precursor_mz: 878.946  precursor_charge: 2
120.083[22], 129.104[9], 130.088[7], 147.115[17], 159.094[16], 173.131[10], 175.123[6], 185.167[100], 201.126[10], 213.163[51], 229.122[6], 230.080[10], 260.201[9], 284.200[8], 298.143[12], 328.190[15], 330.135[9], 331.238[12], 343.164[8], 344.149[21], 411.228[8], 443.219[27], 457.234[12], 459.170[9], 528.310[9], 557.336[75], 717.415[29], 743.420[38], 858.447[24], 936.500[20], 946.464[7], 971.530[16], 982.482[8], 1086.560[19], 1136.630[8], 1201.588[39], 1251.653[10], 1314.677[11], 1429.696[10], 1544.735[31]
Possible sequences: {"LVDDLDDLDWPEAIK": "very high, 99%"}
Modified residues: none; Theoretical neutral mass: 1755.8567 Da; Explained intensity: 79%; Backbone bonds with an ion: 12 of 14
Identified fragments: 129.104: y(1)-H2O, 130.088: y(1)-NH3, 147.115: y(1), 159.094: W immonium, 185.167: a(2), 201.126: internal-DL-CO, 213.163: b(2), 229.122: internal-DL, 260.201: y(2), 298.143: internal-PEA, 328.190: b(3), 330.135: internal-VDD, 331.238: y(3), 344.149: internal-DDL, 411.228: internal-PEAI, 443.219: b(4), 457.234: internal-LDDL, 557.336: y(5), 743.420: y(6), 858.447: y(7), 971.530: y(8), 1086.560: y(9), 1201.588: y(10), 1314.677: y(11), 1429.696: y(12), 1544.735: y(13)

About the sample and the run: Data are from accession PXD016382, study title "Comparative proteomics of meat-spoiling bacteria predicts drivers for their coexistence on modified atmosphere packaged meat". Sample details: material: bacterial cells; medium: meat simulation medium; time: exponential growth phase. Proteins were subjected to digestion with trypsin. Spectra were recorded on Q Exactive HF-X using HCD fragmentation.